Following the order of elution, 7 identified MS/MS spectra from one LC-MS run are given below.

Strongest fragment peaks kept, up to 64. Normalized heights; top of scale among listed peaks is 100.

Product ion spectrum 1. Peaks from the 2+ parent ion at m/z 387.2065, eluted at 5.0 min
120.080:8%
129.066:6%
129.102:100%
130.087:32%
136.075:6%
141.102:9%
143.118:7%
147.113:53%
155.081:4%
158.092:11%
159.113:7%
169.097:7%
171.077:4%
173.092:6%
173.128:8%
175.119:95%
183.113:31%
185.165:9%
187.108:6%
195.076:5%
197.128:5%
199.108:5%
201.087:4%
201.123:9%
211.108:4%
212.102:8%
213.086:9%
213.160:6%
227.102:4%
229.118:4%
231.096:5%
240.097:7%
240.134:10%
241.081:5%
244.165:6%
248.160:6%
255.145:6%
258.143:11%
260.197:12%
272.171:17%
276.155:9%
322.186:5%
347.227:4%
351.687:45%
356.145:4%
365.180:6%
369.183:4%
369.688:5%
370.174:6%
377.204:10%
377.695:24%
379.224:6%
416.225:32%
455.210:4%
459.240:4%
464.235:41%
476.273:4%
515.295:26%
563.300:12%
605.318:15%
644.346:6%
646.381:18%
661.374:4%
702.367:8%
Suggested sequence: APEEVTK [0.99]
Peak labels: [(147.113, "y1+"), (248.160, "y2+"), (347.227, "y3+"), (476.273, "y4+"), (605.318, "y5+"), (702.367, "y6+"), (351.687, "y6++"), (169.097, "b2+"), (129.102, "y1-H2O+"), (130.087, "y1-NH3+"), (459.240, "y4-NH3+"), (141.102, "a2+"), (356.145, "int(PEE)")]

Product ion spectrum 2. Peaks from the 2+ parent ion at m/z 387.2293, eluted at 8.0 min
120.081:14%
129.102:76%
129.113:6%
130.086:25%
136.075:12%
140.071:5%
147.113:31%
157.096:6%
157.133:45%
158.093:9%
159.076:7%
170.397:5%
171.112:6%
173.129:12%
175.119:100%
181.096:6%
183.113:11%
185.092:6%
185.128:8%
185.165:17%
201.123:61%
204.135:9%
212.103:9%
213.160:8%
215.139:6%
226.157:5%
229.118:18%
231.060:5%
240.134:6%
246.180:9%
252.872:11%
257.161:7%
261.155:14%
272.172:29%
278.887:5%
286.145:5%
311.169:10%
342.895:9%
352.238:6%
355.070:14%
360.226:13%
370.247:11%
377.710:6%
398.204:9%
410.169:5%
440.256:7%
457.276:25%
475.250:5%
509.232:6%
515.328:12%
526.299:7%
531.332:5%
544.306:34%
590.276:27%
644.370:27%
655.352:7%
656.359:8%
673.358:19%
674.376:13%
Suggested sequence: VEGKVGGK [0.99]
Peak labels: [(147.113, "y1+"), (204.135, "y2+"), (261.155, "y3+"), (360.226, "y4+"), (674.376, "y7+"), (229.118, "b2+"), (286.145, "b3+"), (129.102, "y1-H2O+"), (130.086, "y1-NH3+"), (201.123, "a2+")]

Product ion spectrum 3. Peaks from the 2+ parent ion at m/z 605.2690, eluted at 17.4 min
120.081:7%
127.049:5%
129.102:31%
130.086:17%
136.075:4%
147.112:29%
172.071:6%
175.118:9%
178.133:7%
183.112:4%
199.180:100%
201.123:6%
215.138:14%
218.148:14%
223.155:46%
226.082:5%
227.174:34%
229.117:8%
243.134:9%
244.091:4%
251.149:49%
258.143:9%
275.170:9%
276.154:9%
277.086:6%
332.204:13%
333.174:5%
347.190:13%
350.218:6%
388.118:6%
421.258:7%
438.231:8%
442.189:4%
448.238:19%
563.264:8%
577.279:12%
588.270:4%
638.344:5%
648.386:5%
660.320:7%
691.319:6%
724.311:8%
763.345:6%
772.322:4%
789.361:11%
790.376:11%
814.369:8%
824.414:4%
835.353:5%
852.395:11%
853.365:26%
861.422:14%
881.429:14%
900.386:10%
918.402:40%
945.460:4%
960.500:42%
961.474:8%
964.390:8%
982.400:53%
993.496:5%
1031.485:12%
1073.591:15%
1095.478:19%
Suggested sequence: LDAM(ox)DAETAEK [0.90]
Peak labels: [(147.112, "y1+"), (276.154, "y2+"), (347.190, "y3+"), (448.238, "y4+"), (577.279, "y5+"), (763.345, "y7+"), (229.117, "b2+"), (129.102, "y1-H2O+"), (130.086, "y1-NH3+"), (258.143, "y2-H2O+"), (964.390, "y9-NH3+"), (201.123, "a2+")]
Probable co-eluting peptide: HLVAVQTEDAK/2 at m/z 605.82, with y2+ 218.148, b2+ 251.149, y3+ 333.174, b3+ 350.218, y5+ 563.264, y6+ 691.319, y8+ 861.422, y9+ 960.500, b9+ 993.496

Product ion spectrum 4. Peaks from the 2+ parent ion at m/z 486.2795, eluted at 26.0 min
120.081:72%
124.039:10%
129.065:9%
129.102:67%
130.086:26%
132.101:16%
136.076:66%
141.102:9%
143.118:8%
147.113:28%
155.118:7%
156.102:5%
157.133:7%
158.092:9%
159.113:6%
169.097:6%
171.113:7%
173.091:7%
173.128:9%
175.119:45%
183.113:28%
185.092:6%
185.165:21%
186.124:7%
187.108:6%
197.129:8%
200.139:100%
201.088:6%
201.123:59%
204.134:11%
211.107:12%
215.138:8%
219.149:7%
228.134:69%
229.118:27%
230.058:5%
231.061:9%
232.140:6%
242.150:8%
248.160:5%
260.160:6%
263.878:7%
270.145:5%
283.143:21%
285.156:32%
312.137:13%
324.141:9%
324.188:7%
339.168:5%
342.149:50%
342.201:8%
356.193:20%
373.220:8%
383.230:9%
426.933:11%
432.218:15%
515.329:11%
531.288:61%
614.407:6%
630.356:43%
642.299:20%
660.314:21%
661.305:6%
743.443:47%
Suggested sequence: EVLVVQER [0.99]
Peak labels: [(175.119, "y1+"), (432.218, "y3+"), (531.288, "y4+"), (630.356, "y5+"), (743.443, "y6+"), (229.118, "b2+"), (342.201, "b3+"), (158.092, "y1-NH3+"), (211.107, "b2-H2O+"), (324.188, "b3-H2O+"), (201.123, "a2+")]

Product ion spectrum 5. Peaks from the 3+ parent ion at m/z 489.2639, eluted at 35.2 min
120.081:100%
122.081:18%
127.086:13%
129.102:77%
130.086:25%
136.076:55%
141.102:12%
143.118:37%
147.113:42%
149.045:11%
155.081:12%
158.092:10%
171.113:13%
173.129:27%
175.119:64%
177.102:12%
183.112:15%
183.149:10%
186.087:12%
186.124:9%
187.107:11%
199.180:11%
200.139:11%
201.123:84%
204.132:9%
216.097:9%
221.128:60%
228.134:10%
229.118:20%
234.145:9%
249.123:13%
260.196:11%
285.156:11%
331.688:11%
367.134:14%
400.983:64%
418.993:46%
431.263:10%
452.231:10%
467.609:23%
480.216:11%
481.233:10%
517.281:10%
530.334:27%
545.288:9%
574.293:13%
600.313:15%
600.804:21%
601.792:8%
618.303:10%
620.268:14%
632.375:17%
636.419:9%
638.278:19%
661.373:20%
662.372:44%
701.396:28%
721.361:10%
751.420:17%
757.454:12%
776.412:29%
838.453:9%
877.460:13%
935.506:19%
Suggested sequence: DNHISAAGGIVNAVK [0.90]
Peak labels: [(147.113, "y1+"), (431.263, "y4+"), (530.334, "y5+"), (757.454, "y8+"), (367.134, "b3+"), (480.216, "b4+"), (638.278, "b6+"), (129.102, "y1-H2O+"), (130.086, "y1-NH3+"), (620.268, "b6-H2O+"), (601.792, "b13-H2O++")]

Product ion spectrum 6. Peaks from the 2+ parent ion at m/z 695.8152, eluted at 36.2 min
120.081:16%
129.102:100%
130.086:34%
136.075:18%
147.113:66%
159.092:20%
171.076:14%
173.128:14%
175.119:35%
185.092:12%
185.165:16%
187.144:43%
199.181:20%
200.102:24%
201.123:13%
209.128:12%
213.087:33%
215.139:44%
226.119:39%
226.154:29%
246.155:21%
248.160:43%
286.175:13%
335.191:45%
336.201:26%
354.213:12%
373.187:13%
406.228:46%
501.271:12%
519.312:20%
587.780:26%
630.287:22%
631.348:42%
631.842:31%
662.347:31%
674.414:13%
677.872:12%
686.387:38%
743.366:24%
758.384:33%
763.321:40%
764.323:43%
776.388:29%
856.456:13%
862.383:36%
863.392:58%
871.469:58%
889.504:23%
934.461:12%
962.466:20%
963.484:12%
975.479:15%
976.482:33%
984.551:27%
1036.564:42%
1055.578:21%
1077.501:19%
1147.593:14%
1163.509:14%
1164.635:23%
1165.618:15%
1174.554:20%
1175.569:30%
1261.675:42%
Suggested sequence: ESPDWNSLSEAR [0.90]
Peak labels: [(175.119, "y1+"), (246.155, "y2+"), (662.347, "y6+"), (776.388, "y7+"), (962.466, "y8+"), (1077.501, "y9+"), (1174.554, "y10+"), (587.780, "y10++"), (758.384, "y7-H2O+"), (159.092, "imm. W")]

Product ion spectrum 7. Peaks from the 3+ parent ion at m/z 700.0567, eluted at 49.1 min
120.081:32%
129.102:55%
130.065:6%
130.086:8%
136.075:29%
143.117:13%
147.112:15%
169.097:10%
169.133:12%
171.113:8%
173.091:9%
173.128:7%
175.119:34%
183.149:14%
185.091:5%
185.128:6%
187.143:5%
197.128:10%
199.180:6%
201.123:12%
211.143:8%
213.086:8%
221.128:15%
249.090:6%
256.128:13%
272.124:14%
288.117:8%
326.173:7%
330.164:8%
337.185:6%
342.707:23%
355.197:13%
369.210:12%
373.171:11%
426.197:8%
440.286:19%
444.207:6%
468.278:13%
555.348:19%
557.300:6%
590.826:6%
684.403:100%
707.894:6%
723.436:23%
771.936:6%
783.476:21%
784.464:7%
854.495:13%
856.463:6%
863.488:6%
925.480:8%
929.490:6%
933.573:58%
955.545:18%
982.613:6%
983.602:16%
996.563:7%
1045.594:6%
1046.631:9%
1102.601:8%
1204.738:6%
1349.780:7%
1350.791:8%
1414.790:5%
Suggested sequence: GDVTALKPTIM(ox)TAVPAILDR [0.99]
Peak labels: [(175.119, "y1+"), (684.403, "y6+"), (342.707, "y6++"), (783.476, "y7+"), (854.495, "y8+"), (955.545, "y9+"), (1102.601, "y10+"), (863.488, "y16++"), (272.124, "b3+"), (373.171, "b4+"), (444.207, "b5+"), (557.300, "b6+"), (996.563, "b10+"), (707.894, "b14++"), (1349.780, "y13-CH4SO+"), (426.197, "b5-H2O+"), (369.210, "int(TAVP)"), (440.286, "int(LKPT)"), (1350.791, "y13-CH4SO+ 13C")]
Probable co-eluting peptide: VPSALPLPAPPLTK/2 at m/z 700.93, with y1+ 147.112, b2+ 197.128, b4+ 355.197, b5+ 468.278, y5+ 555.348, y7+ 723.436, y9+ 933.573

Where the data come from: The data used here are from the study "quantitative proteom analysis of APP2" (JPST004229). Organism: Arabidopsis thaliana. The study examines how Rubisco large subunit (RbcL) in Arabidopsis is processed at its N-terminus by chloroplast aminopeptidases (MetAP1C, AMPP2) and the acetyltransferase GNAT7. It asks how disrupting this pathway affects Rubisco assembly, stimulation and stability. This dataset is a quantitative proteome analysis related to AMPP2. The protease here was trypsin. Fragmentation by HCD; spectra measured on Orbitrap Exploris 480.